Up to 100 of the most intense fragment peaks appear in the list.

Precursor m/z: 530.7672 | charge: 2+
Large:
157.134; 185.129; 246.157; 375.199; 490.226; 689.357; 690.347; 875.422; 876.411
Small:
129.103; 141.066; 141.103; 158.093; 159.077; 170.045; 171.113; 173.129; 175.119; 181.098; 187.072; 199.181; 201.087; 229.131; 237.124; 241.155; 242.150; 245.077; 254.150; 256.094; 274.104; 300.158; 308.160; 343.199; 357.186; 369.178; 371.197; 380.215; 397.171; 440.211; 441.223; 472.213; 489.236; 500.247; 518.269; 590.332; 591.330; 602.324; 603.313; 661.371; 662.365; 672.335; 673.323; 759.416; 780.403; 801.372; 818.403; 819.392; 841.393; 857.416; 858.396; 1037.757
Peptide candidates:
1) ALGESIN(deam)EAR (0.99)
Mass error: +0.2 ppm
Matched intensity: 76%
Bond coverage: 8 of 9
Protein: Kinesin-like protein KIF6 (KIF6, Q6ZMV9)
Protein positions: 591-600
Organism: Homo sapiens
Residues whose order the peaks leave open: A1-L2
Peak annotations: {"a2": 157.13, "y1-NH3": 158.09, "internal GE-CO": 159.08, "internal LG": 171.11, "y1": 175.12, "b2": 185.13, "internal GE": 187.07, "internal EA": 201.09, "y2-NH3": 229.13, "b3": 242.15, "internal N(deam)E": 245.08, "y2": 246.16, "internal GES-H2O": 256.09, "internal GES": 274.10, "internal LGE": 300.16, "a4": 343.20, "y3-H2O": 357.19, "b4": 371.20, "y3": 375.20, "b5-H2O": 440.21, "y4-H2O": 472.21, "y4": 490.23, "y5": 603.31, "y6-H2O": 672.34, "y6-NH3": 673.32, "y6": 690.35, "y7-H2O": 801.37, "y7": 819.39, "y8-H2O": 858.40, "y8": 876.41}

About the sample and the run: Sample source (organism): Homo sapiens. The proteins were cleaved with trypsin. Fragmentation mode: HCD.